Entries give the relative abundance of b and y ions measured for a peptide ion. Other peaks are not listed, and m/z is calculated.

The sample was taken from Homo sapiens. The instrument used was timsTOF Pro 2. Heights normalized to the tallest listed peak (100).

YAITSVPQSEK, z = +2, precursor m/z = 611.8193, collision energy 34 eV
235.108 100 b(2)
449.239 35 b(4)
536.271 30 b(5)
588.299 48 y(5)
635.340 32 b(6)
687.367 52 y(6)
732.393 45 b(7)
774.399 35 y(7)
875.447 88 y(8)
988.531 41 y(9)
1059.568 33 y(10)

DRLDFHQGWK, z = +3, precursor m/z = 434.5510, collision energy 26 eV
272.135 66 b(2)
333.192 47 y(2)
385.219 79 b(3)
390.214 47 y(3)
392.690 88 b(6)++
401.703 95 y(6)++
456.720 84 b(7)++
485.230 100 b(8)++
500.246 93 b(4)
518.272 41 y(4)
647.315 48 b(5)
784.374 68 b(6)
917.426 47 y(7)

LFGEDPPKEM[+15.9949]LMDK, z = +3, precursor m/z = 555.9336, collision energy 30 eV
261.160 47 b(2)
504.249 41 y(8)++
506.264 37 y(4)
507.251 3 b(9)++
552.775 100 y(9)++
562.251 27 b(5)
610.289 54 y(10)++
637.310 27 b(11)++
653.300 40 y(5)
674.810 42 y(11)++
702.831 8 b(12)++
703.321 73 y(12)++
776.855 52 y(13)++
782.342 29 y(6)
1007.490 48 y(8)
1104.543 15 y(9)
1219.570 31 y(10)

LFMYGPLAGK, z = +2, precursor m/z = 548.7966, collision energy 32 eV
261.160 47 b(2)
542.330 67 y(6)
705.393 100 y(7)
822.422 69 b(7)
836.433 23 y(8)
983.502 33 y(9)

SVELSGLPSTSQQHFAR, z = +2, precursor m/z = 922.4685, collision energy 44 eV
316.150 42 b(3)
393.224 100 y(3)
429.234 90 b(4)
516.266 90 b(5)
530.283 84 y(4)
573.288 48 b(6)
686.372 78 b(7)
1061.512 46 y(9)
1158.565 52 y(10)
1328.671 31 y(12)

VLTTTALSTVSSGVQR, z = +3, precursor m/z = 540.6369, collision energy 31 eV
459.267 18 y(4)
516.303 13 b(5)
517.285 18 y(10)++
546.299 27 y(5)
552.804 24 y(11)++
587.340 8 b(6)
603.328 19 y(12)++
633.331 100 y(6)
700.424 18 b(7)
732.400 15 y(7)
833.448 4 y(8)
888.504 7 b(9)
920.480 11 y(9)
1033.564 6 y(10)

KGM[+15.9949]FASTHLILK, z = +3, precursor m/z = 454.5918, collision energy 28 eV
260.197 26 y(2)
276.136 63 b(5)++
312.216 67 y(5)++
438.705 58 b(8)++
441.774 56 y(8)++
480.228 35 b(4)
486.365 23 y(4)
495.247 34 b(9)++
551.265 15 b(5)
551.789 41 b(10)++
608.331 46 b(11)++
617.337 100 y(11)++
623.424 47 y(5)
724.472 20 y(6)
739.344 48 b(7)
811.504 41 y(7)
876.403 47 b(8)

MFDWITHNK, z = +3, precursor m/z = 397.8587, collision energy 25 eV
394.143 54 b(3)
499.262 64 y(4)
530.764 62 y(8)++
612.346 100 y(5)
798.426 66 y(6)
913.453 79 y(7)

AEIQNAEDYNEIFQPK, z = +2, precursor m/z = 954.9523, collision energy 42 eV
244.166 98 y(2)
372.224 92 y(3)
442.230 100 b(4)
519.293 62 y(4)
556.273 65 b(5)
627.310 96 b(6)
632.377 87 y(5)
756.352 62 b(7)
875.462 52 y(7)
1034.443 13 b(9)
1038.526 55 y(8)
1153.552 25 y(9)
1282.595 54 y(10)
1353.632 76 y(11)
1665.739 51 b(14)

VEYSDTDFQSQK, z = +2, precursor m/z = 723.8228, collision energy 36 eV
229.118 42 b(2)
275.171 68 y(2)
362.203 84 y(3)
392.182 74 b(3)
479.214 92 b(4)
490.262 83 y(4)
594.241 100 b(5)
637.330 61 y(5)
695.288 29 b(6)
752.357 55 y(6)
853.405 59 y(7)
968.432 75 y(8)
1055.464 35 y(9)
1172.474 58 b(10)
1218.527 54 y(10)
1347.570 50 y(11)

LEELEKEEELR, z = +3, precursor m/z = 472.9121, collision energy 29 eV
273.648 25 y(4)++
288.203 4 y(2)
372.177 47 b(3)
417.246 52 y(3)
523.280 9 y(8)++
546.288 26 y(4)
587.801 100 y(9)++
652.322 49 y(10)++
675.331 65 y(5)
803.426 19 y(6)
932.468 39 y(7)
1045.552 19 y(8)

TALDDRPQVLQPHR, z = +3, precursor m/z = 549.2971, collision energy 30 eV
312.178 9 y(2)
325.690 14 y(5)++
401.203 19 b(4)
409.231 28 y(3)
449.225 22 b(8)++
487.780 23 y(8)++
537.289 9 y(4)
555.301 28 b(10)++
565.831 38 y(9)++
623.344 46 y(10)++
650.373 24 y(5)
672.331 4 b(6)
680.858 23 y(11)++
737.400 100 y(12)++
749.442 16 y(6)
769.384 16 b(7)
772.918 45 y(13)++
877.500 6 y(7)
897.442 9 b(8)
974.553 12 y(8)
996.511 10 b(9)
1109.595 7 b(10)